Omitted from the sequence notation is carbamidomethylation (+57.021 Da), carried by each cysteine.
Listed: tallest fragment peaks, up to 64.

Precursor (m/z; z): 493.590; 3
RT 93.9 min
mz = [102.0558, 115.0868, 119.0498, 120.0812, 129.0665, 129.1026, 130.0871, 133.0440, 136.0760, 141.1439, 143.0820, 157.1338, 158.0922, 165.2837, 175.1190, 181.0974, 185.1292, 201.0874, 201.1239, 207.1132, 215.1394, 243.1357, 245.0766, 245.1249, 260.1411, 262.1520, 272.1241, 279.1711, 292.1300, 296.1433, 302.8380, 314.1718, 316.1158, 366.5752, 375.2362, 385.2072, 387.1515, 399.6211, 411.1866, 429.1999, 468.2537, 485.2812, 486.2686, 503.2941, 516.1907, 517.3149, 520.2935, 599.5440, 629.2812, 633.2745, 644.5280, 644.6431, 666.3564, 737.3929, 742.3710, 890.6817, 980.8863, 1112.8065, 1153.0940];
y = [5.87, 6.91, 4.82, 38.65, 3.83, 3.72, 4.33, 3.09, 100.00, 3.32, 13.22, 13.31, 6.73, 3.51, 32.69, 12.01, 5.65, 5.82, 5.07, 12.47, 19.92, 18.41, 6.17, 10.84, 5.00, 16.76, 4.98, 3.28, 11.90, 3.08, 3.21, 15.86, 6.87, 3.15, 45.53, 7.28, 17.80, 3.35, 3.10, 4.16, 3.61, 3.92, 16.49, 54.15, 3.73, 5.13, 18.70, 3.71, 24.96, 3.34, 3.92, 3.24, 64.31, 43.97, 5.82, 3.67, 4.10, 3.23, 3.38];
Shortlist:
- LEAAEDIAYQLSR, 99%
Modified residues: none | Formula: C64H103N17O23 | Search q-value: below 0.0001 | Precursor neutral mass: 1477.748 Da | Stretches of unproven order: L1-E2, E5-D6
Ion assignments:
- immonium E, 102.0558
- int(AA-CO), 115.0868
- immonium Y, 136.0760
- int(AA), 143.0820
- int(IA-CO), 157.1338
- y1-NH3, 158.0922
- y1, 175.1190
- int(IA), 185.1292
- int(EA), 201.0874
- int(LS), 201.1239
- a2, 215.1394
- b2, 243.1357
- int(ED), 245.0766
- y2-NH3, 245.1249
- y2, 262.1520
- int(EAA), 272.1241
- int(YQ), 292.1300
- b3, 314.1718
- int(AED), 316.1158
- y3, 375.2362
- b4, 385.2072
- int(AAED), 387.1515
- int(AEDI), 429.1999
- y4-H2O, 485.2812
- y4-NH3, 486.2686
- y4, 503.2941
- b6, 629.2812
- y5, 666.3564
- y6, 737.3929
- b7, 742.3710

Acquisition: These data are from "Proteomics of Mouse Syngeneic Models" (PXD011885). The material is from Mus musculus. The enzyme used for digestion was trypsin. Fragment spectra were generated by HCD and measured on Q Exactive.